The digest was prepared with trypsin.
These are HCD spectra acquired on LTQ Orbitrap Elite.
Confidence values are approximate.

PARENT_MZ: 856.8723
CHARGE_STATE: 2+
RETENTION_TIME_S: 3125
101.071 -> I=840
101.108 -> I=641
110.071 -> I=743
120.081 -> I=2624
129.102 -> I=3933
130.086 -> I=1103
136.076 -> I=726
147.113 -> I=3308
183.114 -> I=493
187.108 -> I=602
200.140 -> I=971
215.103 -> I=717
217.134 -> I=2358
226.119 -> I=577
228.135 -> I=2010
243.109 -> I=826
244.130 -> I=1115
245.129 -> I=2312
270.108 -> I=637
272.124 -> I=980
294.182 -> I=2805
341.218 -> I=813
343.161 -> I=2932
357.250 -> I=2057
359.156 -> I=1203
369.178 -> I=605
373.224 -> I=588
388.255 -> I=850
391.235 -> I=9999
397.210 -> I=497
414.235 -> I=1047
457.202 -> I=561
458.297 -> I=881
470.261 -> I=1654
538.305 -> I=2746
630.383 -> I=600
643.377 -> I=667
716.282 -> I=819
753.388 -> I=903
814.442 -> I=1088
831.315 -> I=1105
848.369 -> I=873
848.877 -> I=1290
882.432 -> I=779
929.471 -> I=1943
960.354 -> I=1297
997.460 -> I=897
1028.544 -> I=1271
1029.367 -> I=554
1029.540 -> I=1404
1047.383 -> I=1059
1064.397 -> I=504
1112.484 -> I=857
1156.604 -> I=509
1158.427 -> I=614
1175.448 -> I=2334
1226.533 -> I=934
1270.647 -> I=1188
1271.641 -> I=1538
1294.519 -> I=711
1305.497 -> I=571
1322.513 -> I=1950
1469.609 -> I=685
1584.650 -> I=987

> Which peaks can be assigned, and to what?
147.11 [y1 +K]; 294.18 [y2 +F]; 391.24 [y3 +P]; 538.31 [y4 +F]; 753.39 [y6 +SQ]; 882.43 [y7 +E]; 997.46 [y8 +D]; 1112.48 [y9 +D]; 1226.53 [y10 +N]; 1469.61 [y12 +DQ]; 1584.65 [y13 +D]; 244.13 [b2 +KD]; 359.16 [b3 +D]; 716.28 [b6 +QND]; 831.32 [b7 +D]; 960.35 [b8 +E]; 1047.38 [b9 +S]; 1175.45 [b10 +Q]; 1322.51 [b11 +F]; 129.10 [y1-18]; 130.09 [y1-17]; 373.22 [y3-18]; 226.12 [b2-18]; 1029.37 [b9-18]; 1158.43 [b10-17]; 1305.50 [b11-17]; 101.11 [a1]; 1294.52 [a11]; 848.37 [p-17^2]; 217.13 [int. FP-28]; 243.11 [int. QN]; 245.13 [int. FP]; 101.07 [Imm-Q]; 120.08 [Imm-F]; 848.88 [p-17^2 M+1]

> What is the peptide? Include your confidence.
1. KDDQNDDESQFPFK (99%)

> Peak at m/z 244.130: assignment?
What appears at m/z 244.130 is b2, namely the first 2 residues (KD), charge 1+.

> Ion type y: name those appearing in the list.
y1, y2, y3, y4, y6, y7, y8, y9, y10, y12 and y13.

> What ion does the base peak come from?
m/z 391.235: y3, the last 3 residues (PFK), charge 1+.

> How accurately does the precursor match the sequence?
Against the calculated m/z of 856.8736, the error is -1.5 ppm.